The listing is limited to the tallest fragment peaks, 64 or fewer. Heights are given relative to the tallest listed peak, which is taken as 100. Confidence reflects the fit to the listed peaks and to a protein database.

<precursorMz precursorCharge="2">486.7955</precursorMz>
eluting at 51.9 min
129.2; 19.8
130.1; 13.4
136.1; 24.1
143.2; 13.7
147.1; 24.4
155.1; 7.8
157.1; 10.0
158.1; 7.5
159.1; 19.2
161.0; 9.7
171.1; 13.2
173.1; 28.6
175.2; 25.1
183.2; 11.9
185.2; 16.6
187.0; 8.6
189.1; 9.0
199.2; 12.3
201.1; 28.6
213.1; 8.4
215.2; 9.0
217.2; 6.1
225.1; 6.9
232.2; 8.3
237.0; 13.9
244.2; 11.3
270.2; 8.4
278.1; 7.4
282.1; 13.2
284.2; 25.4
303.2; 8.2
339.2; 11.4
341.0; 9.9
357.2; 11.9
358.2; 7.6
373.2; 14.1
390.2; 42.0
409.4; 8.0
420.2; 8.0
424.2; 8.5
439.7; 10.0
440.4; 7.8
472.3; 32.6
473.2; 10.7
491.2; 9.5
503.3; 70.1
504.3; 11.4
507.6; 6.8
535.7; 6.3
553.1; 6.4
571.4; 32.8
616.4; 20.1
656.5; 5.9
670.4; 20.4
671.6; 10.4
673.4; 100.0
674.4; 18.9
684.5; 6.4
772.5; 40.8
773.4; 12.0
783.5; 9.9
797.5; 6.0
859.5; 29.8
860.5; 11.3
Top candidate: LSVGIISAGR - firm
Formula: C42H77N13O13
Precursor error: +0.1 ppm
Taxon: Mycolicibacterium smegmatis
Observed mass: 971.576 Da
Order not fixed by the main ion series: none
Fragment assignments:
y1 +R 175.2
y2 +G 232.2
y3 +A 303.2
y4 +S 390.2
y5 +I 503.3
y6 +I 616.4
y7 +G 673.4
y8 +V 772.5
y9 +S 859.5
b2 +LS 201.1
b4 +VG 357.2
b7 +IIS 670.4
y1-H2O 157.1
y2-NH3 215.2
y4-NH3 373.2
y7-NH3 656.5
b2-H2O 183.2
b4-H2O 339.2
a2 173.1
y5 isotope 504.3
b7 isotope 671.6
y7 isotope 674.4
y8 isotope 773.4
y9 isotope 860.5

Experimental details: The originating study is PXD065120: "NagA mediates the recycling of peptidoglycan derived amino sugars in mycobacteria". The sample originates from Mycolicibacterium smegmatis. The sample: material: whole cells; medium: Middlebrook 7H9; time: mid-exponential phase (OD600 0.8); genotype: wild type. The proteins had been digested by trypsin. MS/MS acquired on Orbitrap Fusion. Fragment tolerance: 0.5 m/z.